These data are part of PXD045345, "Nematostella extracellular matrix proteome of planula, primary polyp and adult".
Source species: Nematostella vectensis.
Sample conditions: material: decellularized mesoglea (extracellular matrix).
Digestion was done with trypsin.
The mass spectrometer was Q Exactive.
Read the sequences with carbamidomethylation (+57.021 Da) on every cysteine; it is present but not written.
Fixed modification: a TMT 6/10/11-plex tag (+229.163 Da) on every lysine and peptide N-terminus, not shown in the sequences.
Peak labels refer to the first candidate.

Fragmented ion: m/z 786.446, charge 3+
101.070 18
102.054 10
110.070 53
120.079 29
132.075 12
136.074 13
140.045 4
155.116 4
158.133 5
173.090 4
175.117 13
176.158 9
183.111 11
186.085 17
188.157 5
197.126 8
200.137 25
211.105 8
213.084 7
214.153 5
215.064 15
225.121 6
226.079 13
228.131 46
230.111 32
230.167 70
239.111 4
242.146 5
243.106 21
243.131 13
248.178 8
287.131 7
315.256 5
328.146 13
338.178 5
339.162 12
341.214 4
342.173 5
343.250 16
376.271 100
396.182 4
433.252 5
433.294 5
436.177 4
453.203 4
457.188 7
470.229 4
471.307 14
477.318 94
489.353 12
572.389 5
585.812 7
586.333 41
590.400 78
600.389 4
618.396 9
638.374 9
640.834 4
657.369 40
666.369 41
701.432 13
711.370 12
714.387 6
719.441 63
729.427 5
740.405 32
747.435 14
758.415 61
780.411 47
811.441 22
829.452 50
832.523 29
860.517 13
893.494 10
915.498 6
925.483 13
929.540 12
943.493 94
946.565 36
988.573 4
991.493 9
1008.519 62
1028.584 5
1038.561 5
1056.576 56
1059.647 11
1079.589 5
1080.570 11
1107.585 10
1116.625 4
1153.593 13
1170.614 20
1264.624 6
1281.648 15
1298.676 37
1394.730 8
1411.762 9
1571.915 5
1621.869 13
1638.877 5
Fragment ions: y1 +K = 376.271, y2 +T = 477.318, y3 +L = 590.400, y4 +E = 719.441, y5 +L = 832.523, y6 +N = 946.565, y7 +L = 1059.647, b1 +L = 343.250, b2 +Q = 471.307, b3 +D = 586.333, b4 +A = 657.369, b5 +T = 758.415, b6 +A = 829.452, b7 +N = 943.493, b8 +L = 1056.576, b9 +N = 1170.614, b10 +Q = 1298.676, b11 +L = 1411.762, b13 +NL = 1638.877, y3-H2O = 572.389, y4-H2O = 701.432, y6-NH3 = 929.540, b5-H2O = 740.405, b6-H2O = 811.441, b7-H2O = 925.483, b8-H2O = 1038.561, b9-NH3 = 1153.593, b10-NH3 = 1281.648, b11-NH3 = 1394.730, a1 = 315.256, a7 = 915.498, a8 = 1028.584, int. AT = 173.090, int. AN = 186.085, int. NL-CO = 200.137, int. QL-CO = 214.153, int. LE-H2O = 225.121, int. NL = 228.131, int. QL = 242.146, int. NQ = 243.106, int. LE = 243.131, int. TAN = 287.131, int. LNL = 341.214, int. NLN = 342.173, int. NLNQ = 470.229, immonium Q = 101.070, immonium E = 102.054, intact tag = 230.167
Candidate: LQDATANLNQLNLELTK 99%
Modified residues: only the fixed ones
Theoretical neutral mass: 2356.3368 Da
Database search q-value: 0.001
Protein's organism: Nematostella vectensis
Observed mass: 2356.316 Da
Stretches of unproven order: none